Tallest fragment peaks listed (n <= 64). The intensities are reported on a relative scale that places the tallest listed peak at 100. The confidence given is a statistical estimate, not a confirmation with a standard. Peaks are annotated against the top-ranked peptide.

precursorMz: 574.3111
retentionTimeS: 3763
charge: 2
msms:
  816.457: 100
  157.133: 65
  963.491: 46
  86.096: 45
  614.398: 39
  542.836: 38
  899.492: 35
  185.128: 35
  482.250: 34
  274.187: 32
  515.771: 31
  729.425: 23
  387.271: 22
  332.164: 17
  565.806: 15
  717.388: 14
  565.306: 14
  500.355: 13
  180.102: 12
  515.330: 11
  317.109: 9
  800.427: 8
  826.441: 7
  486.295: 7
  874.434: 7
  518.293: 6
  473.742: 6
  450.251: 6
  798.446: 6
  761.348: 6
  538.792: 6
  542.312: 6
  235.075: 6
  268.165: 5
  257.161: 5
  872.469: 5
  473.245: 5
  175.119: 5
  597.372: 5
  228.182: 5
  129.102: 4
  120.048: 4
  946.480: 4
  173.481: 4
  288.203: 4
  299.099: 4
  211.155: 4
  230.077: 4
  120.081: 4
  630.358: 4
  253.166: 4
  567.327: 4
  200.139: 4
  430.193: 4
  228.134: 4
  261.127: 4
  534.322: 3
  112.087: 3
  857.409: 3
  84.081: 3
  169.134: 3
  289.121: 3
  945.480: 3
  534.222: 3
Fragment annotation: y2 (274.187); y3 (387.271); y4 (500.355); y5 (614.398); y6 (729.425); y7 (816.457); y8 (963.491); y8(2+) (482.250); y9(2+) (538.792); b2 (185.128); b3 (332.164); b5 (534.222); b7 (761.348); b8 (874.434); b9(2+) (515.771); y2-NH3 (257.161); y5-NH3 (597.372); y7-H2O (798.446); y8-CH4SO (899.492); y8-H2O (945.480); y8-CH4SO(2+) (450.251); y8-H2O(2+) (473.245); b3-CH4SO (268.165); b8-NH3 (857.409); a2 (157.133); precursor-CH4SO(2+) (542.312); precursor-H2O(2+) (565.306); int NL-CO (200.139); int NL (228.134); int DN (230.077); int M[Oxidation]S (235.075); int LM[Oxidation] (261.127); int SDN-H2O (299.099); int SDN (317.109); int SDNL (430.193); imm L/I (86.096); imm R-NH3 (112.087); precursor-H2O(2+) iso1 (565.806)
Proposed peptide: ALM[Oxidation]SDNLLRV 99%
PTMs: oxidation on M3
Formula: C48H86N14O16S
Precursor mass error: +0.8 ppm
Cleavages seen: 9 of 9
From protein: Kelch domain-containing protein 7B (KLHDC7B, Q96G42)
Position in protein: 244-253

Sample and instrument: The sample was prepared from Homo sapiens. Sample conditions: run type: fraction series; strain: SK-N-MC expressing HLA-A*02:01; material: cells; health: Ewing sarcoma; treatment: interferon gamma; dose: 100 IU/mL; time: 24 h; extract: HLA class I peptides (bb7.2 immunoprecipitation); fraction: 6. Take into account that no protease digestion was applied to these peptides. Mass spectrometer: Orbitrap Fusion. Fragmentation method: HCD.